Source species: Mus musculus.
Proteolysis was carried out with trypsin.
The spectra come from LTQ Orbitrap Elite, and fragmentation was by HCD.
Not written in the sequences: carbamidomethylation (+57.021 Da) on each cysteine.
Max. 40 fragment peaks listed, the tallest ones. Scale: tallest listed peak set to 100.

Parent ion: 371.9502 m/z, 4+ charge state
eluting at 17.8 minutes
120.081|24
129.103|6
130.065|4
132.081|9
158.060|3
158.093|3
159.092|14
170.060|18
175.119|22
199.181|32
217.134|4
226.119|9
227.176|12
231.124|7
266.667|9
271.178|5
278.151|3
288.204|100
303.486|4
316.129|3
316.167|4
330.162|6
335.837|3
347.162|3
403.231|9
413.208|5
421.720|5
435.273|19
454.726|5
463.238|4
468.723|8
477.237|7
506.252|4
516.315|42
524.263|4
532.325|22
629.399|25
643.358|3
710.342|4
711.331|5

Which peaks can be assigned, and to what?
mz,ion
175.119,y1+ +R
288.204,y2+ +L
435.273,y3+ +F
532.325,y4+ +P
266.667,y4++
316.129,b2+ +WE
413.208,b6++
477.237,b7++ +Q
158.093,y1-NH3+
271.178,y2-NH3+
643.358,y5-NH3+
710.342,b5-H2O+
711.331,b5-NH3+
468.723,b7-NH3++
226.119,int PQ
120.081,imm(F)
159.092,imm(W)

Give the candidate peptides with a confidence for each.
1. WEFKHPQPFLR, secure